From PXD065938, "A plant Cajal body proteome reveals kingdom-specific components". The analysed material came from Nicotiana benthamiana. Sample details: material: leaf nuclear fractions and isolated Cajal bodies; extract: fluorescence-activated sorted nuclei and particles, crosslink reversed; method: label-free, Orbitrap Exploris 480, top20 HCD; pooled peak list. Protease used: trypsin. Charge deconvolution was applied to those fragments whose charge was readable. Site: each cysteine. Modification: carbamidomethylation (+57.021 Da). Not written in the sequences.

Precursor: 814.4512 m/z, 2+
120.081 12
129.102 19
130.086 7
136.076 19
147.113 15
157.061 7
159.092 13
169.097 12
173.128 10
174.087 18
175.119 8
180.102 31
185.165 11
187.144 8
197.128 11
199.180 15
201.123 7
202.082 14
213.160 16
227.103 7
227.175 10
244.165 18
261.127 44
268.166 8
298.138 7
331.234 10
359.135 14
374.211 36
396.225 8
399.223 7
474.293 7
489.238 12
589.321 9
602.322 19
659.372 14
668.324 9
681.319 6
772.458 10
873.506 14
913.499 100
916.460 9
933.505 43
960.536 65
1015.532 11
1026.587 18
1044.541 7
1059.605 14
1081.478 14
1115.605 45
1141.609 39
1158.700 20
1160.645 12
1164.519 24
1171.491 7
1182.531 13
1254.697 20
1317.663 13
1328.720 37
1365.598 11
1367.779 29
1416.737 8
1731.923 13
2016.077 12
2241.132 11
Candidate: LM[Oxidation]LLDLPAGVDVEVK (near certain, 99%)
Mods: oxidation on M2
Formula: C73H126N16O23S
Monoisotopic mass: 1626.8902 Da
Matched intensity: 34%
Bonds covered: 8 of 14
Identified fragments: y1-H2O+ (129.102), y1-NH3+ (130.086), y1+ (147.113), b2-CH4SO+ (197.128), b2+ (261.127), b3+ (374.211), y4+ (474.293), internal M[Oxidation]LLD (489.238), y5+ (589.321), b5+ (602.322), y9+ (913.499), y10+ (1026.587), y11+ (1141.609), y12+ (1254.697), y13+ (1367.779)